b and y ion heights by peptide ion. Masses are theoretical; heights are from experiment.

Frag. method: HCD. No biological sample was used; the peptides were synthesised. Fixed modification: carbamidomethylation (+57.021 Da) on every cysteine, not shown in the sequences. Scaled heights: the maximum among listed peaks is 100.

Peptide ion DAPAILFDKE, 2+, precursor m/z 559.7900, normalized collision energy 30
moz:148.060 | ab:9 | id:y1
moz:187.071 | ab:9 | id:b2
moz:276.155 | ab:9 | id:y2
moz:284.124 | ab:7 | id:b3
moz:355.161 | ab:11 | id:b4
moz:391.182 | ab:10 | id:y3
moz:466.758 | ab:100 | id:y8 2+
moz:468.245 | ab:5 | id:b5
moz:538.251 | ab:18 | id:y4
moz:581.329 | ab:2 | id:b6
moz:651.335 | ab:26 | id:y5
moz:764.419 | ab:21 | id:y6
moz:835.456 | ab:15 | id:y7
moz:932.509 | ab:18 | id:y8

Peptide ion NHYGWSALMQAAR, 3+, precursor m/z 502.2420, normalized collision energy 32
moz:175.119 | ab:13 | id:y1
moz:223.130 | ab:2 | id:y4 2+
moz:246.156 | ab:7 | id:y2
moz:252.109 | ab:18 | id:b2
moz:288.650 | ab:6 | id:y5 2+
moz:317.193 | ab:26 | id:y3
moz:329.640 | ab:1 | id:b5 2+
moz:345.192 | ab:2 | id:y6 2+
moz:373.156 | ab:1 | id:b6 2+
moz:408.675 | ab:2 | id:b7 2+
moz:415.172 | ab:13 | id:b3
moz:445.252 | ab:72 | id:y4
moz:472.194 | ab:9 | id:b4
moz:576.292 | ab:100 | id:y5
moz:630.285 | ab:6 | id:b11 2+
moz:658.273 | ab:10 | id:b5
moz:689.376 | ab:35 | id:y6
moz:745.305 | ab:13 | id:b6
moz:760.413 | ab:8 | id:y7
moz:816.342 | ab:30 | id:b7
moz:847.445 | ab:3 | id:y8
moz:929.426 | ab:14 | id:b8

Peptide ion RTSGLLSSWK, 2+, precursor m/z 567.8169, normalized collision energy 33
moz:147.113 | ab:61 | id:y1
moz:314.692 | ab:3 | id:b6 2+
moz:333.192 | ab:36 | id:y2
moz:358.208 | ab:3 | id:b7 2+
moz:402.210 | ab:5 | id:b4
moz:420.224 | ab:15 | id:y3
moz:507.256 | ab:15 | id:y4
moz:515.294 | ab:30 | id:b5
moz:620.340 | ab:3 | id:y5
moz:628.378 | ab:28 | id:b6
moz:715.410 | ab:33 | id:b7
moz:733.424 | ab:2 | id:y6
moz:802.442 | ab:100 | id:b8
moz:877.478 | ab:3 | id:y8
moz:978.525 | ab:5 | id:y9
moz:988.521 | ab:38 | id:b9

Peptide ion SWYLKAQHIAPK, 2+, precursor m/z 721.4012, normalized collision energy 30
moz:147.113 | ab:15 | id:y1
moz:244.166 | ab:100 | id:y2
moz:274.119 | ab:79 | id:b2
moz:315.203 | ab:45 | id:y3
moz:428.287 | ab:3 | id:y4
moz:437.182 | ab:48 | id:b3
moz:446.772 | ab:9 | id:y8 2+
moz:503.314 | ab:12 | id:y9 2+
moz:507.761 | ab:15 | id:b8 2+
moz:550.266 | ab:3 | id:b4
moz:564.303 | ab:3 | id:b9 2+
moz:565.346 | ab:12 | id:y5
moz:584.846 | ab:39 | id:y10 2+
moz:599.822 | ab:12 | id:b10 2+
moz:677.885 | ab:3 | id:y11 2+
moz:693.404 | ab:9 | id:y6
moz:749.398 | ab:9 | id:b6
moz:764.441 | ab:52 | id:y7
moz:877.457 | ab:6 | id:b7
moz:892.536 | ab:45 | id:y8
moz:1005.620 | ab:33 | id:y9
moz:1014.516 | ab:15 | id:b8
moz:1127.600 | ab:27 | id:b9
moz:1168.684 | ab:30 | id:y10
moz:1198.637 | ab:64 | id:b10

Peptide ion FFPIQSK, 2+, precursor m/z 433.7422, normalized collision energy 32
moz:147.113 | ab:7 | id:y1
moz:234.145 | ab:9 | id:y2
moz:286.674 | ab:44 | id:y5 2+
moz:295.144 | ab:7 | id:b2
moz:360.208 | ab:2 | id:y6 2+
moz:362.203 | ab:32 | id:y3
moz:475.287 | ab:20 | id:y4
moz:572.340 | ab:100 | id:y5
moz:719.409 | ab:4 | id:y6

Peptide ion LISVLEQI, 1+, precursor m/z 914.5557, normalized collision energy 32
moz:132.102 | ab:8 | id:y1
moz:227.175 | ab:100 | id:b2
moz:260.160 | ab:58 | id:y2
moz:314.207 | ab:95 | id:b3
moz:389.203 | ab:11 | id:y3
moz:413.276 | ab:85 | id:b4
moz:502.287 | ab:11 | id:y4
moz:526.360 | ab:14 | id:b5
moz:655.403 | ab:12 | id:b6

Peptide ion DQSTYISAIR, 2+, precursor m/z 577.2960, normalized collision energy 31
moz:175.119 | ab:7 | id:y1
moz:244.093 | ab:45 | id:b2
moz:288.203 | ab:3 | id:y2
moz:331.125 | ab:6 | id:b3
moz:359.240 | ab:6 | id:y3
moz:446.272 | ab:33 | id:y4
moz:559.356 | ab:37 | id:y5
moz:722.420 | ab:44 | id:y6
moz:823.467 | ab:38 | id:y7
moz:910.499 | ab:100 | id:y8

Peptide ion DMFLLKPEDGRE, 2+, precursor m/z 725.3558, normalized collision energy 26
moz:148.060 | ab:5 | id:y1
moz:247.075 | ab:17 | id:b2
moz:361.183 | ab:32 | id:y3
moz:394.143 | ab:60 | id:b3
moz:415.704 | ab:7 | id:y7 2+
moz:472.246 | ab:4 | id:y8 2+
moz:476.210 | ab:4 | id:y4
moz:507.227 | ab:45 | id:b4
moz:528.788 | ab:12 | id:y9 2+
moz:602.322 | ab:19 | id:y10 2+
moz:605.253 | ab:2 | id:y5
moz:620.311 | ab:15 | id:b5
moz:651.829 | ab:5 | id:b11 2+
moz:667.842 | ab:18 | id:y11 2+
moz:702.305 | ab:100 | id:y6
moz:748.406 | ab:1 | id:b6
moz:830.400 | ab:38 | id:y7
moz:943.484 | ab:25 | id:y8
moz:1056.568 | ab:7 | id:y9
moz:1089.529 | ab:10 | id:b9
moz:1203.637 | ab:3 | id:y10

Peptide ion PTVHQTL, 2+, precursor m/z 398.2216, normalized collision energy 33
moz:132.102 | ab:57 | id:y1
moz:199.108 | ab:32 | id:b2
moz:218.121 | ab:21 | id:b4 2+
moz:233.150 | ab:55 | id:y2
moz:282.150 | ab:100 | id:b5 2+
moz:298.176 | ab:15 | id:b3
moz:299.171 | ab:2 | id:y5 2+
moz:332.674 | ab:24 | id:b6 2+
moz:361.208 | ab:12 | id:y3
moz:435.235 | ab:94 | id:b4
moz:498.267 | ab:48 | id:y4
moz:563.294 | ab:21 | id:b5
moz:597.336 | ab:11 | id:y5
moz:664.341 | ab:7 | id:b6
moz:698.383 | ab:27 | id:y6

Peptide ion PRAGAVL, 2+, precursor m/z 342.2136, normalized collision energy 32
moz:132.102 | ab:40 | id:y1
moz:191.614 | ab:2 | id:b4 2+
moz:227.132 | ab:2 | id:b5 2+
moz:231.170 | ab:2 | id:y2
moz:254.161 | ab:9 | id:b2
moz:325.198 | ab:1 | id:b3
moz:382.220 | ab:12 | id:b4
moz:453.257 | ab:100 | id:b5
moz:552.325 | ab:24 | id:b6

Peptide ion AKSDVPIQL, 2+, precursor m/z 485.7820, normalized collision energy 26
moz:132.102 | ab:32 | id:y1
moz:200.139 | ab:11 | id:b2
moz:260.160 | ab:40 | id:y2
moz:299.663 | ab:50 | id:b6 2+
moz:356.205 | ab:17 | id:b7 2+
moz:420.235 | ab:14 | id:b8 2+
moz:470.297 | ab:56 | id:y4
moz:501.267 | ab:89 | id:b5
moz:598.320 | ab:34 | id:b6
moz:711.404 | ab:100 | id:b7
moz:839.462 | ab:37 | id:b8

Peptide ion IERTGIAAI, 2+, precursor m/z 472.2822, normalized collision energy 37
moz:132.102 | ab:94 | id:y1
moz:203.139 | ab:40 | id:y2
moz:243.134 | ab:4 | id:b2
moz:279.156 | ab:2 | id:b5 2+
moz:399.235 | ab:11 | id:b3
moz:557.304 | ab:42 | id:b5
moz:670.388 | ab:64 | id:b6
moz:701.430 | ab:5 | id:y7
moz:741.425 | ab:100 | id:b7
moz:812.462 | ab:37 | id:b8
moz:830.473 | ab:9 | id:y8